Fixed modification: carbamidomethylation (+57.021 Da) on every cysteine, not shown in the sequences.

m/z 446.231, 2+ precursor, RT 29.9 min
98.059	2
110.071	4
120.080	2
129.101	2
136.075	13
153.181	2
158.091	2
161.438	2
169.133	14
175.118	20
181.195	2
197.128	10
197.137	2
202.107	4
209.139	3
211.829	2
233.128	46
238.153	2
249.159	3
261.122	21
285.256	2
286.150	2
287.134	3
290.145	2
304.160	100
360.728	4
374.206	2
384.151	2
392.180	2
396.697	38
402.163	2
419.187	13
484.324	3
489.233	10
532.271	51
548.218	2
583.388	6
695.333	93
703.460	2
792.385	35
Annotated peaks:
m/z 175.118: y1
m/z 304.160: y2
m/z 419.187: y3
m/z 532.271: y4
m/z 695.333: y5
m/z 792.385: y6
m/z 396.697: y6^2
m/z 197.128: b2
m/z 158.091: y1-NH3
m/z 286.150: y2-H2O
m/z 287.134: y2-NH3
m/z 402.163: y3-NH3
m/z 169.133: a2
m/z 233.128: internal PY-CO
m/z 261.122: internal PY
m/z 374.206: internal PYL
m/z 392.180: internal YLD
m/z 489.233: internal PYLD
m/z 136.075: immonium Y
Possible peptides:
* VPYLDER	0.99
Monoisotopic mass: 890.4498 Da; Measured neutral mass: 890.447 Da

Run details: Organism of origin: Flavobacterium johnsoniae UW101. Conditions of this sample: strain: UW101; extract: SDS-PAGE gel bands, trypsin digest. The protease here was trypsin. Instrument for these spectra: Orbitrap Fusion Lumos.